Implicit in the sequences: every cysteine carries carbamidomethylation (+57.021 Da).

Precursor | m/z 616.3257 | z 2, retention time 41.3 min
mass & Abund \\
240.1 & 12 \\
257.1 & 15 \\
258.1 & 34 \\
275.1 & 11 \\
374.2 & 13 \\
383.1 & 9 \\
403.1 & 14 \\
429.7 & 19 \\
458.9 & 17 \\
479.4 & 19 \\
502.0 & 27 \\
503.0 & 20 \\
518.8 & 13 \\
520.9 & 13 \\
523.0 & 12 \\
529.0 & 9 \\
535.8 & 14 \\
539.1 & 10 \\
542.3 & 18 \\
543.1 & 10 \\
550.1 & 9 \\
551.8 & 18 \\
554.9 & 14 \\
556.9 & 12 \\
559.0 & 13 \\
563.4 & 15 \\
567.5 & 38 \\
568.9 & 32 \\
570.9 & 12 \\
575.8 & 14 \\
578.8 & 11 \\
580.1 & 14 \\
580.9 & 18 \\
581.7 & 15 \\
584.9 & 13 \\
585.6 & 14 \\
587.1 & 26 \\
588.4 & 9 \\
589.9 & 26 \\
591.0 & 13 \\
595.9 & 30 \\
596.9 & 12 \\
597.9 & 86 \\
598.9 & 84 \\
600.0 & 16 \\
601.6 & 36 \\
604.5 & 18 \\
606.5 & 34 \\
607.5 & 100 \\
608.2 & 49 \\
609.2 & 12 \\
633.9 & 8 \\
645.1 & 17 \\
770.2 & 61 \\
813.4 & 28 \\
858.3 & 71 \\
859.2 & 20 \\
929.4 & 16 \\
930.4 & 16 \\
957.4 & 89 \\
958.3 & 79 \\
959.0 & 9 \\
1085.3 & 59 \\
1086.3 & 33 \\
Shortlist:
#1 MRDIENVVQK 95%
Modified residues: none
Elemental formula: C51H90N16O17S
Error: -1.8 ppm
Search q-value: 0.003
Stretches of unproven order: M1-D3, I4-E5, N6-V7
Peak annotations: y2-H2O at 257.1; y2 at 275.1; y3 at 374.2; b3 at 403.1; y5 at 587.1; p-H2O++ at 607.5; p-NH3++ at 608.2; b5 at 645.1; b7 at 858.3; b7 isotope at 859.2; b8 at 957.4; b9 at 1085.3; b9 isotope at 1086.3

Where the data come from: Organism(s): Pieris rapae rapae. Sample conditions: health: wild-caught adult male. Proteins were cut into peptides with trypsin. Peptides were fragmented with CID and the spectra were recorded on Orbitrap Fusion Lumos. The fragment scans are low resolution (about ±0.5 m/z).